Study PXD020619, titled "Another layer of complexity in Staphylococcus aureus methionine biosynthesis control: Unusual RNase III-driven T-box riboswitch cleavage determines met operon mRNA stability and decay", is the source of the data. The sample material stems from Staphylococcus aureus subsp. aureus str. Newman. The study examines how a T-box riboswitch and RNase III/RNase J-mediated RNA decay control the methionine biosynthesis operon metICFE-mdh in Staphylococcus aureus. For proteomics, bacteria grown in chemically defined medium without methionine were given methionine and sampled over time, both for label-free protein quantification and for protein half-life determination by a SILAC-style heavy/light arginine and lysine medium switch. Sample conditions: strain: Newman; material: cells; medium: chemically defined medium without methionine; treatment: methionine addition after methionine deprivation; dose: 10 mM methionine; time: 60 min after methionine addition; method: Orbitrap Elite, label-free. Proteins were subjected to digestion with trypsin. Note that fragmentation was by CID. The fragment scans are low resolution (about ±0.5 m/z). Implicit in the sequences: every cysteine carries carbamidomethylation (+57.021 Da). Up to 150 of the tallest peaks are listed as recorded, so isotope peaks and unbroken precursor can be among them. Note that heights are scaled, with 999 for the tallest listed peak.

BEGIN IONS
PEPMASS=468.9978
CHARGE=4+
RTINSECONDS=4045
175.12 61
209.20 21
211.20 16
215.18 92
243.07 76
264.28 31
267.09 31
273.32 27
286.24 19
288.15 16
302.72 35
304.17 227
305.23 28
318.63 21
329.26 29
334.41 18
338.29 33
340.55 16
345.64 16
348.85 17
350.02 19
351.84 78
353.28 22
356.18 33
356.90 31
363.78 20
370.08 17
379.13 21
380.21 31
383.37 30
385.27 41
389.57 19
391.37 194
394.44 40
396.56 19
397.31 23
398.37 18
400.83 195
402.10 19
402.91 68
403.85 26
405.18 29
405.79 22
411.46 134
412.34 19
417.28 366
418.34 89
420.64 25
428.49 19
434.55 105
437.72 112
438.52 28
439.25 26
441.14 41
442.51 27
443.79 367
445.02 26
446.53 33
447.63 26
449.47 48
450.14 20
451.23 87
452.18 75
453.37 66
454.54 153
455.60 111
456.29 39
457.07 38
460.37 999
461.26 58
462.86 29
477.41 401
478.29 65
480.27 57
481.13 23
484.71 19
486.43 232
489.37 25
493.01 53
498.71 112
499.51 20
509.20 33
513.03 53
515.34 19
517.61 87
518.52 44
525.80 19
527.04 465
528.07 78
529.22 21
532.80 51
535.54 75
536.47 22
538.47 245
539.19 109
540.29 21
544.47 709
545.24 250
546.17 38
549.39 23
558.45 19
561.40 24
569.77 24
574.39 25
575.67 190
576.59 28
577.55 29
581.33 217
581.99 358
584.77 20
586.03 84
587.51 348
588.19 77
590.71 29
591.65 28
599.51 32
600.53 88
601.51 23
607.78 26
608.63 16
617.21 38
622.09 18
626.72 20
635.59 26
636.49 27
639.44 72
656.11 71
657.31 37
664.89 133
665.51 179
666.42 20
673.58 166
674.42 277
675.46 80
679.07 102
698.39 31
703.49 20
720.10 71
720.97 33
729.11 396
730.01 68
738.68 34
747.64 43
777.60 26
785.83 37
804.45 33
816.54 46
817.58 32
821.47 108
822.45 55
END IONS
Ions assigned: y1 (175.12), y2 (304.17), y3 (417.28), y5 (674.42), y6 (821.47), y6++ (411.46), y9++ (586.03), y11++ (679.07), y13+++ (544.47), y14+++ (587.51), b2 (243.07), b3 (380.21), b8++ (477.41), b9++ (527.04), b10++ (600.53), b10+++ (400.83), b11++ (664.89), b11+++ (443.79), b12++ (729.11), b12+++ (486.43), a2 (215.18), y3 13C (418.34), y5 13C (675.46), y6 13C (822.45)
Shortlist:
  IEHHSVLHVFEQLER [99%]
Share of listed intensity explained: 41%
Cleavages seen: 12 of 14
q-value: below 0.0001
From protein: cysteine desulfurase (NWMN_1524, A0A0H3KD37)
Residues: 97-111
Protein's organism: Staphylococcus aureus
Order not fixed by the main ion series: S5-V6, L7-H8